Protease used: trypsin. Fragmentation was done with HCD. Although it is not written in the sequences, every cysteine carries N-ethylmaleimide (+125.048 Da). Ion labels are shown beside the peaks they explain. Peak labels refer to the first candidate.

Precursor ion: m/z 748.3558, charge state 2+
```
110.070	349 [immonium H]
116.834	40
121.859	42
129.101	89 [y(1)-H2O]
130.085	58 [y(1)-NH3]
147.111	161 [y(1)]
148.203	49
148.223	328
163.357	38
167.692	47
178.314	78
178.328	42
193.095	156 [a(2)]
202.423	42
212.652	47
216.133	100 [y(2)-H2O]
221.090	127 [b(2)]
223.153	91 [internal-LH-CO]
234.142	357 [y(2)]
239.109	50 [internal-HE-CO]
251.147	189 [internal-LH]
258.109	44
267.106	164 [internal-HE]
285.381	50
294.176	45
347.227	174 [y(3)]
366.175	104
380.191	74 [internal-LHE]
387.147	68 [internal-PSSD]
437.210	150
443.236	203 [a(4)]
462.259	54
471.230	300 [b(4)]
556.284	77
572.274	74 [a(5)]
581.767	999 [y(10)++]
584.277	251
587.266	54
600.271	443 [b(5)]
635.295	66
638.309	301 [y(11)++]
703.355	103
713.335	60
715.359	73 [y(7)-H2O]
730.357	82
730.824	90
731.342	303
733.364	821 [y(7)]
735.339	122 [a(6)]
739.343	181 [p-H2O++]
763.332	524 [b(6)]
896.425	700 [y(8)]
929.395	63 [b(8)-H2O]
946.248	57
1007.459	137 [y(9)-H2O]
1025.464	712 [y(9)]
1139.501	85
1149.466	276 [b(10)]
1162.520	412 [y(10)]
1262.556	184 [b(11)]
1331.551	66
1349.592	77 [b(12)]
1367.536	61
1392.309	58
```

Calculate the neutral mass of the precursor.
1494.697 Da, from (m/z − 1.00728) × 2.

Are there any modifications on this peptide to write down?
No, there is none to report.

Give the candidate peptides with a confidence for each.
GYLHEYPSSDLSK
Chance of being right: 99%
Competing matches: -

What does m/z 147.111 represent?
The peak at m/z 147.111 is y(1): the last residue (K), charge 1+.